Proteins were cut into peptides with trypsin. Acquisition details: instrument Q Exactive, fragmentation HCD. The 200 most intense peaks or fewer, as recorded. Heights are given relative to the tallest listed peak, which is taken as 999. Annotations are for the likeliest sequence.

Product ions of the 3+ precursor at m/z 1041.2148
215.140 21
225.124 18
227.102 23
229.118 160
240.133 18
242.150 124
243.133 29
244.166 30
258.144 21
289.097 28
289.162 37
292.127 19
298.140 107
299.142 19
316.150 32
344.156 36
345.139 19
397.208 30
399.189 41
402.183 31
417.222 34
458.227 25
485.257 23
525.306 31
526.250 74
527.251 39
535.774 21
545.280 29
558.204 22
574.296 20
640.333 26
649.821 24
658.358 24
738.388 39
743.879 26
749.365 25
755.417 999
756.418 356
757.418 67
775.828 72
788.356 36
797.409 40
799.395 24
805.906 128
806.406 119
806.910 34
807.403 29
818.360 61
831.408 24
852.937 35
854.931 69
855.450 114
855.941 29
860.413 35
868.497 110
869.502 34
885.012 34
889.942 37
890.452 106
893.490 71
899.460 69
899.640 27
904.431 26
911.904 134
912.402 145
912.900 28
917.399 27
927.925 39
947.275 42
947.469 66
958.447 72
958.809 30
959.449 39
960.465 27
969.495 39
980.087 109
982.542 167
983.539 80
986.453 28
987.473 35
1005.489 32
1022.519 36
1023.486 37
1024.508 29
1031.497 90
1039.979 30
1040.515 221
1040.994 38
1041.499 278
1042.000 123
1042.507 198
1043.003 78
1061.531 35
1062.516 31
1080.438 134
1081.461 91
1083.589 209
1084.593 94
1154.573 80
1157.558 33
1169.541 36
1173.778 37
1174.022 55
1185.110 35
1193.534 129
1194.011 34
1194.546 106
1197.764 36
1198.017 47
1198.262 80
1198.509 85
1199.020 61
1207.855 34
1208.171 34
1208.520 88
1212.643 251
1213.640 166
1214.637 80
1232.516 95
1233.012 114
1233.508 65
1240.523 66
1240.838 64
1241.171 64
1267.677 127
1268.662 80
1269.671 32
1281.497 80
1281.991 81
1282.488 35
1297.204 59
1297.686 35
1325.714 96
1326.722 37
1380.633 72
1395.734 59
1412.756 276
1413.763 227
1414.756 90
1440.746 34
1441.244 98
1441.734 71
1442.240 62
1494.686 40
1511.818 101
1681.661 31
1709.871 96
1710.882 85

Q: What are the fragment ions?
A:
y3+ 289.162
y4+ 417.222
y5+ 545.280
y6+ 658.358
y7+ 755.417
y8+ 868.497
y9+ 982.542
y10+ 1083.589
y11+ 1212.643
y12+ 1325.714
y13+ 1412.756
y14+ 1511.818
y17++ 899.460
y28++ 1440.746
b2+ 242.150
b3+ 402.183
b9+ 958.447
b11+ 1154.573
b12+ 1267.677
b16++ 805.906
b17+ 1709.871
b17++ 855.450
y7-NH3+ 738.388
y13-NH3+ 1395.734
b2-NH3+ 225.124
b18-H2O++ 889.942
b18-NH3++ 890.452
b21-H2O++ 1061.531
internal-IE-CO 215.140
internal-AVS-H2O 240.133
internal-IE 243.133
internal-AVS 258.144
internal-QC(cam) 289.097
internal-GTNA 344.156
internal-ETN 345.139
internal-IETN 458.227
y7+ isotope 756.418
y7+ 2nd isotope 757.418
b16++ isotope 806.406
b16++ 2nd isotope 806.910
y8+ isotope 869.502
b9+ isotope 959.449
y9+ isotope 983.539
y10+ isotope 1084.593
y11+ isotope 1213.640
y11+ 2nd isotope 1214.637
y12+ isotope 1326.722
y13+ isotope 1413.763
y13+ 2nd isotope 1414.756
y28++ isotope 1441.244
y28++ 2nd isotope 1441.734
y28++ 3rd isotope 1442.240
b17+ isotope 1710.882

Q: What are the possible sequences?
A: IQC(cam)QGGASRPVIGTNAVSIETNIPLQQGGR
Match confidence: near certain, 99%